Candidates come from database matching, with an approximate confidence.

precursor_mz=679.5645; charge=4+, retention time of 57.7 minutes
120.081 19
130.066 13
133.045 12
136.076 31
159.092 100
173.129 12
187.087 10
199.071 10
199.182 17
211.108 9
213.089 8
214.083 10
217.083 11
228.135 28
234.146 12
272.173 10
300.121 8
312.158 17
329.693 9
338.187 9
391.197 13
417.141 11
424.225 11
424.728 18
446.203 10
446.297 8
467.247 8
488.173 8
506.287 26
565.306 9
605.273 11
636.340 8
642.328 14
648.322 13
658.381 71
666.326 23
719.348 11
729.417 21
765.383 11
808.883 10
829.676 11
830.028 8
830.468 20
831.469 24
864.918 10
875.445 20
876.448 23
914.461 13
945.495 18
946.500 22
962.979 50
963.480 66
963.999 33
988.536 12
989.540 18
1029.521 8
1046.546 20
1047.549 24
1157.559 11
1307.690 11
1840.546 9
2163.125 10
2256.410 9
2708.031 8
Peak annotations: imm(F) (120.081); imm(C(cam)) (133.045); imm(Y) (136.076); imm(W) (159.092); y2 (272.173); b3 (417.141); b4 (488.173); y4 (506.287); y17(3+) (642.328); y5 (666.326); y6 (765.383); y15(2+) (864.918); y16(2+) (914.461); y17(2+) (962.979); y17(2+) isotope (963.480); y10 (1157.559)
Best match: DDWAGSSAPVIFSHSSAYAVC[Carbamidomethyl]PHPR isolated at M+1 (90%)
Modified residues: carbamidomethylation on C21
Elemental formula: C120H172N34O37S
Explained intensity: 37%
Protein: Dipeptidase (AO090023000428, Q2UHJ0)
Residues: 218-242
Species: Aspergillus oryzae
Order not fixed by the main ion series: D1-W3, G5-A8, I11-S15, S16-A19, P22-H23, P24-R25

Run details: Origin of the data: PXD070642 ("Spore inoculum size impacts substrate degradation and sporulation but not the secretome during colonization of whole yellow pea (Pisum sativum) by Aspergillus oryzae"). The study covers Lathyrus oleraceus and Aspergillus oryzae RIB40. Sample conditions: material: aqueous extract of colonized pea; time: 7 days; medium: whole yellow pea (solid-state fermentation). Digested with trypsin. Note that the instrument was Orbitrap Exploris 480.